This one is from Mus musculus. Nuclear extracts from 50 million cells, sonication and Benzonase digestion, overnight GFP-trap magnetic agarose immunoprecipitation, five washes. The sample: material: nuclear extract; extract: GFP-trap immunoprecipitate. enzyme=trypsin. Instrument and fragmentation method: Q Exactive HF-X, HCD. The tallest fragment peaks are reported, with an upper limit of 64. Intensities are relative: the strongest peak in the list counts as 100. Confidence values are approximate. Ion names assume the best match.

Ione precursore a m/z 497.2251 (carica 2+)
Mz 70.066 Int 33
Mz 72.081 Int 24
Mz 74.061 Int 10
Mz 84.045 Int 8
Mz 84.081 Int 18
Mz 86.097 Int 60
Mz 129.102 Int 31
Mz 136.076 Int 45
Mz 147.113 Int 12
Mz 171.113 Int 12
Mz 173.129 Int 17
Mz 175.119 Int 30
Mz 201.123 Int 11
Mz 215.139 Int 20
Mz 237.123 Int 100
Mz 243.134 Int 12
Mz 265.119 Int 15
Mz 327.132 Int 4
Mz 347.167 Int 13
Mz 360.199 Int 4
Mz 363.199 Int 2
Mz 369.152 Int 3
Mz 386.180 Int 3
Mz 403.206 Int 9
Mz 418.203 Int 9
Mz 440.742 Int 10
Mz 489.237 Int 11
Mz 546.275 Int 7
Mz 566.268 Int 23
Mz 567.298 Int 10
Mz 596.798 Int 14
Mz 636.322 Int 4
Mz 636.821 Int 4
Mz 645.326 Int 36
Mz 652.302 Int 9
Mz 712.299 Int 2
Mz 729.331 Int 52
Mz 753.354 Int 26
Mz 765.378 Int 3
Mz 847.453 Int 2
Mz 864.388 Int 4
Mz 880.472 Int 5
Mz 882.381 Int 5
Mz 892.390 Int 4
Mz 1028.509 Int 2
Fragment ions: 74.061 -> a1; 136.076 -> imm Y; 175.119 -> y1; 237.123 -> a2; 265.119 -> b2; 386.180 -> y3-NH3; 403.206 -> y3; 566.268 -> y4; 712.299 -> y5-NH3; 729.331 -> y5; 892.390 -> y6
Match: TYYYNNR
Certainty: 0.99
Explained intensity: 40%
Backbone bonds with an ion: 5 of 6
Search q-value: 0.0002
Protein match: Transcription elongation regulator 1 (Tcerg1, Q8CGF7)
Organism: Mus musculus
Measured neutral mass: 992.436 Da
Order not fixed by the main ion series: none